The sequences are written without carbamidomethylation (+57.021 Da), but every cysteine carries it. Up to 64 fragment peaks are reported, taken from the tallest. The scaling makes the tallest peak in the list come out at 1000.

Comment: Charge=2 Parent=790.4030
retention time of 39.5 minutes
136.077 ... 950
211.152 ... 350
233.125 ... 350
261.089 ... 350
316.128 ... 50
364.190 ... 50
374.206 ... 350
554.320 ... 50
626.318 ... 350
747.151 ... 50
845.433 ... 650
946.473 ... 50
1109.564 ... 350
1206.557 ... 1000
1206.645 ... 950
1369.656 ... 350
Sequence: LPYPYTPCSNVIR - fairly high, 90%
Theoretical neutral mass: 1578.7864 Da
Explained intensity: 43%
Cleavages seen: 5 of 12
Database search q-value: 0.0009
Precursor neutral mass: 1578.791 Da
Order not shown by the fragments: L1-P2, P7-R13
Identified fragments: [(136.08, "imm(Y)"), (374.21, "b3"), (845.43, "y7"), (946.47, "y8"), (1109.56, "y9"), (1369.66, "y11")]

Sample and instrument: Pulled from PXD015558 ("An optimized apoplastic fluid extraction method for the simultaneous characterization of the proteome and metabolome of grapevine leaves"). The sample was sourced from Vitis vinifera. Sample details: material: leaf apoplastic fluid; extract: apoplastic proteins, methanol/ammonium acetate precipitated, in-gel trypsin digest. Proteolytic enzyme: trypsin. Recorded on TripleTOF 6600.